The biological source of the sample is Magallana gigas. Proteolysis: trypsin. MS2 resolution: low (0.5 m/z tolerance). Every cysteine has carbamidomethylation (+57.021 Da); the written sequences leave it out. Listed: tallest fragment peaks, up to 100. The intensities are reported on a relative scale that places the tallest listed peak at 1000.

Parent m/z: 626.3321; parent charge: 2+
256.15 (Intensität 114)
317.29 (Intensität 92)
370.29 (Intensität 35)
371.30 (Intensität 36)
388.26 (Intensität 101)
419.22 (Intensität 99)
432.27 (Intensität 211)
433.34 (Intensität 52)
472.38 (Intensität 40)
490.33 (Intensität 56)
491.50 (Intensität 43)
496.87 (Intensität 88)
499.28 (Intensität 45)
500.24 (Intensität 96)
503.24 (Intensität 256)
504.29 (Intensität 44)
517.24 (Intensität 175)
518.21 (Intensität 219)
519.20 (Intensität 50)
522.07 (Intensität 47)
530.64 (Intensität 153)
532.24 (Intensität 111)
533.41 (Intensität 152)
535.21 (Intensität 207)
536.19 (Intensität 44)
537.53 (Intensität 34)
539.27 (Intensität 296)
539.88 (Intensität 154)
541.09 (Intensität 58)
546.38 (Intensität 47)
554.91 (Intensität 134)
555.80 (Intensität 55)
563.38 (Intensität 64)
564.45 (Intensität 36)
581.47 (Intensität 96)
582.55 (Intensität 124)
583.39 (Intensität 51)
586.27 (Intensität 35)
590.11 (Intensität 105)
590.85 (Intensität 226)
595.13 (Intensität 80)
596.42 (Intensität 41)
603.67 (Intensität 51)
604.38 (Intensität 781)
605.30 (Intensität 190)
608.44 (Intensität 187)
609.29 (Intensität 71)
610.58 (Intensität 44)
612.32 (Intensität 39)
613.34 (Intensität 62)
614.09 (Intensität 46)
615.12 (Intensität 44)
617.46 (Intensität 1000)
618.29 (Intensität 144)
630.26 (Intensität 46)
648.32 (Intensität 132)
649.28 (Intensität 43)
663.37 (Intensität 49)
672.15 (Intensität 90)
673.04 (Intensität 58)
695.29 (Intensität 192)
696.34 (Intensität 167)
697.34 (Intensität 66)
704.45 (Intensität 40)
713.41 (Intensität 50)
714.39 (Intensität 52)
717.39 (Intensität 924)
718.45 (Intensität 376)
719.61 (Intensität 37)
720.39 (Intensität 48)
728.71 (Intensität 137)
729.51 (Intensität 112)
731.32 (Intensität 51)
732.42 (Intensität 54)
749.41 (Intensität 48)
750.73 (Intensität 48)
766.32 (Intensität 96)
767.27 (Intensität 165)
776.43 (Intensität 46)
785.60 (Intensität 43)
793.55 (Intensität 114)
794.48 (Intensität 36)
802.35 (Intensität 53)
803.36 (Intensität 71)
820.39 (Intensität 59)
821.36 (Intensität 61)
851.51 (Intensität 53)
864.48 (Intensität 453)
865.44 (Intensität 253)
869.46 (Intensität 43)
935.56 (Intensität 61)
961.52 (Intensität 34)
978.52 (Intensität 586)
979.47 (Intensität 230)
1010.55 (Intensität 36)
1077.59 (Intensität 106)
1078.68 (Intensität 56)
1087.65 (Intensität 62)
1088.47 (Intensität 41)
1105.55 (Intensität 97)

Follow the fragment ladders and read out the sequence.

Charge 2+ and m/z 626.3321 put the neutral mass of the precursor at 1250.650 Da.

Reading from the C-terminal end, the y series starts at water plus a proton (19.018):
y 317.29: +298.27 = a stretch that the mass alone does not identify
y 432.27: +114.98 = D
y 503.24: +70.97 = A
y 604.38: +101.14 = T
y 717.39: +113.01 = L/I
y 864.48: +147.09 = F
y 978.52: +114.04 = N
y 1077.59: +99.07 = V
The gap from the last y ion to the whole peptide (MH+) is 174.07, which corresponds to a mass that would fit S + S

b ladder as read from the N-terminus, with a proton (1.007) as the base:
b 388.26: +387.25 = a stretch that the mass alone does not identify
b 535.21: +146.95 = F
b 648.32: +113.11 = L/I
b 749.41: +101.09 = T
b 820.39: +70.98 = A
b 935.56: +115.17 = D
b 1105.55: +169.99 = a gap that could be A + V, or G + L/I
Between the last b ion and the whole peptide (MH+ - H2O): 128.10 = K/Q

Result: <gap 174.07>VNFLTAD<gap 169.99>(K/Q), incomplete where a mass is shown. Read L as L or I.

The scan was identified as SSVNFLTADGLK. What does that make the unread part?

SS weighs 174.064, for the gap of 174.07.
GL weighs 170.106, for the gap of 169.99.
Calculated mass 1250.651 Da; observed 1250.650 Da.

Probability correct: 0.99
Ion assignments: y3 = 317.29, y4 = 432.27, y5 = 503.24, y6 = 604.38, y7 = 717.39, y8 = 864.48, y9 = 978.52, y10 = 1077.59, y10(2+) = 539.27, b4 = 388.26, b5 = 535.21, b6 = 648.32, b7 = 749.41, b8 = 820.39, b9 = 935.56, b11 = 1105.55, y6-H2O = 586.27, y9-NH3 = 961.52, b3-H2O = 256.15, b5-H2O = 517.24, b5-NH3 = 518.21, b6-H2O = 630.26, b7-H2O = 731.32, b7-NH3 = 732.42, b8-H2O = 802.35, b8-NH3 = 803.36, parent-H2O(2+) = 617.46, y4 isotope = 433.34, y5 isotope = 504.29, b5-NH3 isotope = 519.20, b5 isotope = 536.19, y6 isotope = 605.30, b6 isotope = 649.28, y7 isotope = 718.45, y8 isotope = 865.44, y9 isotope = 979.47, y10 isotope = 1078.68